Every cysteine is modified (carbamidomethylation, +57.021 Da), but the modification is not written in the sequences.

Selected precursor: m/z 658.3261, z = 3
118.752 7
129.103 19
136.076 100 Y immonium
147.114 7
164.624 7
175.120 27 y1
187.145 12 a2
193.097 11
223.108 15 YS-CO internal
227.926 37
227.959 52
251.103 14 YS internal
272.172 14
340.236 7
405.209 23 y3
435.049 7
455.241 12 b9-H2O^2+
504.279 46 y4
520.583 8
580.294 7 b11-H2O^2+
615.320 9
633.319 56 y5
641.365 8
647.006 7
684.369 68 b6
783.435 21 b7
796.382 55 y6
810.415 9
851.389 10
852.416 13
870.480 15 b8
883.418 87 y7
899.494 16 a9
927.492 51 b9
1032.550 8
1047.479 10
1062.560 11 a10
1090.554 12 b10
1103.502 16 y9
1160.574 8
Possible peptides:
- TIRTPDVSGYSYEVTER 99%
PTMs: none
Formula: C85H133N23O31
Theoretical neutral mass: 1971.9538 Da
Observed mass: 1971.956 Da

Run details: The study's record names Mus musculus and Heterocephalus glaber. The protease here was trypsin. Instrument: Orbitrap Exploris 480 (fragmentation by HCD).